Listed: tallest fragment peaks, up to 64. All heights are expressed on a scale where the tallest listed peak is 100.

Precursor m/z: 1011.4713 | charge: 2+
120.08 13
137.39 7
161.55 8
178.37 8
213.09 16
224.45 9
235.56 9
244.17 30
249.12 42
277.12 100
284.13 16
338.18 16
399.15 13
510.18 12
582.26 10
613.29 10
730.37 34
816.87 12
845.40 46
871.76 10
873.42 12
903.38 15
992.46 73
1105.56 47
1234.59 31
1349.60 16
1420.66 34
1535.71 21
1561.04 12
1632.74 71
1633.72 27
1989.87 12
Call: FELPDADELFDTSNPSPK - 99%
Molecular formula: C90H132N20O33
Precursor mass error: +0.7 ppm
Share of listed intensity explained: 79%
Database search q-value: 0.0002
Source protein: Cytochrome b5 reductase 4 isoform X1 (LOC113492580, A0A7E5VC72)
Peak identities: [(120.08, "imm F"), (213.09, "internal-PD"), (244.17, "y2"), (249.12, "a2"), (277.12, "b2"), (284.13, "internal-PDA"), (399.15, "internal-PDAD"), (730.37, "y7"), (816.87, "y15++"), (845.40, "y8"), (873.42, "y16++"), (992.46, "y9"), (1105.56, "y10"), (1234.59, "y11"), (1349.60, "y12"), (1420.66, "y13"), (1535.71, "y14"), (1632.74, "y15")]

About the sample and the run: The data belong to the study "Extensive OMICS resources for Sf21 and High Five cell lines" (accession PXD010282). Species in the dataset: Spodoptera frugiperda and Trichoplusia ni. The peptides result from digestion with trypsin. Fragment peaks have been charge-reduced to 1+ wherever their charge could be determined.